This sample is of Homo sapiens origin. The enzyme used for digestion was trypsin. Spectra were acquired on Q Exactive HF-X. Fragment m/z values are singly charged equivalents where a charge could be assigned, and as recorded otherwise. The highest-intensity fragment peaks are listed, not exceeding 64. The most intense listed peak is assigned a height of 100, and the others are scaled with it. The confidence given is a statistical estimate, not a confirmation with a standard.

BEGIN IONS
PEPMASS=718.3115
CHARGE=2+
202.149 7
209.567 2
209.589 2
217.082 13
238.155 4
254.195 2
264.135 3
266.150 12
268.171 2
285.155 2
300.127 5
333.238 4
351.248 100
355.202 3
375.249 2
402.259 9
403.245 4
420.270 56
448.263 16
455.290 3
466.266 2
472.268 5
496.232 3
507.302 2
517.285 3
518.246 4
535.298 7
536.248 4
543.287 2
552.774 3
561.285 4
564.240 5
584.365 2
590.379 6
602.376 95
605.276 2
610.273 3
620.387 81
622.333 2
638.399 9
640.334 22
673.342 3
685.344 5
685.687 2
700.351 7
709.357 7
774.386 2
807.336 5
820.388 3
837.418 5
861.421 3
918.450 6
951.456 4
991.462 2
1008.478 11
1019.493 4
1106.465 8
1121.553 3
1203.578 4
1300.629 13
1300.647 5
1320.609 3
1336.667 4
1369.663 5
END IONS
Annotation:
268.171  y2+
355.202  y3+
543.287  y5+
640.334  y6+
807.336  y7+
1106.465  y10+
610.273  y11++
217.082  b2+
622.333  y6-H2O+
709.357  y7-H3PO4+
837.418  y8-H3PO4+
951.456  y9-H3PO4+
1008.478  y10-H3PO4+
1121.553  y11-H3PO4+
561.285  y11-H3PO4++
Assignment: SELGNQS(ph)PSTSSR(+6) - 0.90
Chemical formula: C46[13C]6H89N18O27P
Explained intensity: 15%
Bonds covered: 7 of 12
Protein's organism: Homo sapiens
Precursor neutral mass: 1434.608 Da